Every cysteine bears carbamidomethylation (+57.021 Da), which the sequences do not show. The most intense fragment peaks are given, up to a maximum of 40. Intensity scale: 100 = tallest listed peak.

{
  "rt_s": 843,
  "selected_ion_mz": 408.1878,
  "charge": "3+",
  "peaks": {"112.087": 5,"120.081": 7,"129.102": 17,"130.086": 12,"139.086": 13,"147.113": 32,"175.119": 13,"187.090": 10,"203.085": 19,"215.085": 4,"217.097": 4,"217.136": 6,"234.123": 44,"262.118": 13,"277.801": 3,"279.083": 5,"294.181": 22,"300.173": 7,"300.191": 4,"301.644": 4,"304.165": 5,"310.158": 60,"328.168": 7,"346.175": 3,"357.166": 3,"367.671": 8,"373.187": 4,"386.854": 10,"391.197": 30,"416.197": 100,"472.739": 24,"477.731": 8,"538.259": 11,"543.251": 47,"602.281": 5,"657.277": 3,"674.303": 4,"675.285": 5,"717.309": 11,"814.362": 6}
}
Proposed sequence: M(+15.99)MIPDCQRR (98%)
PTMs: oxidation on M1 | Calculated mass: 1221.5417 Da | Error: -0.1 ppm | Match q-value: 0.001 | Observed mass: 1221.542 Da
Fragment annotation: 112.087 imm R-NH3; 175.119 y1; 215.085 b2-CH4SO; 277.801 y6^3; 279.083 b2; 301.644 y4-NH3^2; 310.158 y4^2; 328.168 b3-CH4SO; 367.671 y5^2; 386.854 prec-CH4SO^3; 416.197 y6^2; 472.739 y7^2; 538.259 y8^2; 602.281 y4-NH3; 657.277 int. PDCQR; 717.309 y5-NH3; 814.362 y6-NH3

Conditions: Sample origin: Homo sapiens. Experimental condition: material: right atrium biopsy; clinical group: mitral valve regurgitation; fraction: 11. Enzyme used for proteolysis: trypsin. Precursors were fragmented using HCD; instrument: Q Exactive.